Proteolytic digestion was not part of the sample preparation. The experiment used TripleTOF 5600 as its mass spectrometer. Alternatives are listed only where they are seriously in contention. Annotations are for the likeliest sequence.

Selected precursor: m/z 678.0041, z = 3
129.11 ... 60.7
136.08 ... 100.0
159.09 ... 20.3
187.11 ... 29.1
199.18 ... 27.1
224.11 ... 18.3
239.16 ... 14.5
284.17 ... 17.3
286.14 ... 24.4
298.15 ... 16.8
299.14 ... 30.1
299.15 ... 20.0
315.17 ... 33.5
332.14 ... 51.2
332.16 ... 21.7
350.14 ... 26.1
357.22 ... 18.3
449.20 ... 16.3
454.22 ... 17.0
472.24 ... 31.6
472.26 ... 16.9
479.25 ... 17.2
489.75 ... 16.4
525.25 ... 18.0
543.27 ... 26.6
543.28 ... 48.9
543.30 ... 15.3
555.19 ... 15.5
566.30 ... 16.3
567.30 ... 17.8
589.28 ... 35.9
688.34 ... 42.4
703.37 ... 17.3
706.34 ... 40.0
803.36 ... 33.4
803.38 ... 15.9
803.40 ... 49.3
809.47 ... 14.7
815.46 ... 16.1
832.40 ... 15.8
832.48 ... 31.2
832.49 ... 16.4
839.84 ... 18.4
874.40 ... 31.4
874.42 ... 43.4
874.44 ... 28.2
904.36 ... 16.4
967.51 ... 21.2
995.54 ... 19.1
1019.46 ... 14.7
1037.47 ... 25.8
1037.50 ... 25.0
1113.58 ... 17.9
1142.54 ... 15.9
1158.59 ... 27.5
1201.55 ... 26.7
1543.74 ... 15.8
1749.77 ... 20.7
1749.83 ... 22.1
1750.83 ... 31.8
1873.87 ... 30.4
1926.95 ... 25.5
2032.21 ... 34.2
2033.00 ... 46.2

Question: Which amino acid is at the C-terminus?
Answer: Serine, symbol S.

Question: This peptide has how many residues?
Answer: The peptide is 16 residues long.

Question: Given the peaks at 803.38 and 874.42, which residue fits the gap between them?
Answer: It works out to 71.04, which fits alanine (A) (residue mass 71.04).

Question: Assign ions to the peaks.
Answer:
mz,ion
332.14,y(3)+
589.28,y(5)+
688.34,y(6)+
803.38,y(7)+
874.42,y(8)+
1037.47,y(9)+
832.48,b(6)+
995.54,b(7)+
1158.59,b(8)+
1926.95,b(15)+
286.14,y(5)-H2O++
1019.46,y(9)-H2O+
298.15,b(2)-NH3+
815.46,b(6)-NH3+
489.75,b(7)-NH3++
350.14,YAD internal
449.20,YADV internal
472.24,DVKE internal
159.09,W immonium

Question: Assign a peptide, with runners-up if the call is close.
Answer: WKKEFIYYADVKEPES - 99%

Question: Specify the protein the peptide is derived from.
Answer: Ras-related protein Rab-9A (RAB9A, P51151), residues 101 to 116.

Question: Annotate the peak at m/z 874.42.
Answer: The ion at m/z 874.42 is y(8)+, corresponding to the last 8 residues (ADVKEPES), charge 1+.